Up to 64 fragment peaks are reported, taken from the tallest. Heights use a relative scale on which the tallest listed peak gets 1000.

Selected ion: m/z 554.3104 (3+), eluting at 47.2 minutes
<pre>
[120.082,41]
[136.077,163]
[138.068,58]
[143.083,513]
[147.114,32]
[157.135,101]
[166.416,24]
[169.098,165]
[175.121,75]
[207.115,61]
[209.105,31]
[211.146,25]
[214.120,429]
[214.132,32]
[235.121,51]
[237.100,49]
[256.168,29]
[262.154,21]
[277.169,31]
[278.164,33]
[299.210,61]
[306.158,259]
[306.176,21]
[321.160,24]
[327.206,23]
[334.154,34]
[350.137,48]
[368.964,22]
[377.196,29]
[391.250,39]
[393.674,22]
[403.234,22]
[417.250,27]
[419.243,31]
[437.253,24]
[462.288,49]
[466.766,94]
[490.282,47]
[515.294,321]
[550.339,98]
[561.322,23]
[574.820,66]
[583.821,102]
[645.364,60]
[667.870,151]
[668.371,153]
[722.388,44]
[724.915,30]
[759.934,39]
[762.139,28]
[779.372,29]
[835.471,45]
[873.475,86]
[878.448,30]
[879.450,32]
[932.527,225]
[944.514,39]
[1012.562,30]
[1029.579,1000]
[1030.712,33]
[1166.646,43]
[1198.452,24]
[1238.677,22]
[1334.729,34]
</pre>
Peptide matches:
1. AAALPAHPPLGDLVYR, 99%
Theoretical neutral mass: 1659.9097 Da | Error: -0.2 ppm | Bond coverage: 11 of 15 | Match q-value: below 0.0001 | From protein: EIF-2-alpha kinase activator GCN1 (LOC113504678, A0A7E5WRW0) | Position in protein: 901-916 | Taxon: Trichoplusia ni | Residues whose order the peaks leave open: P5-A6, G11-D12, V14-Y15
Assigned peaks: 175.12 (y_1 +R) | 437.25 (y_3 +VY) | 550.34 (y_4 +L) | 722.39 (y_6 +GD) | 835.47 (y_7 +L) | 932.53 (y_8 +P) | 466.77 (y_8^2) | 1029.58 (y_9 +P) | 515.29 (y_9^2) | 1166.65 (y_10 +H) | 583.82 (y_10^2) | 1334.73 (y_12 +PA) | 667.87 (y_12^2) | 759.93 (y_14^2 +AL) | 143.08 (b_2 +AA) | 214.12 (b_3 +A) | 327.21 (b_4 +L) | 321.16 (y_2-NH3) | 419.24 (y_3-H2O) | 1012.56 (y_9-NH3) | 574.82 (y_10-H2O^2) | 299.21 (a_4) | 169.10 (internal PA) | 209.11 (internal AH) | 211.15 (internal LP) | 235.12 (internal HP) | 256.17 (internal AAL) | 306.16 (internal PAH) | 136.08 (Imm-Y) | 668.37 (y_12^2 13C)

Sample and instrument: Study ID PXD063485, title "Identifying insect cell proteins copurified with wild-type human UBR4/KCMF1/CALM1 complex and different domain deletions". Sample species: Trichoplusia ni. The peptides come from proteins digested with trypsin. Tandem mass spectra were obtained on Orbitrap Exploris 480 by means of HCD fragmentation.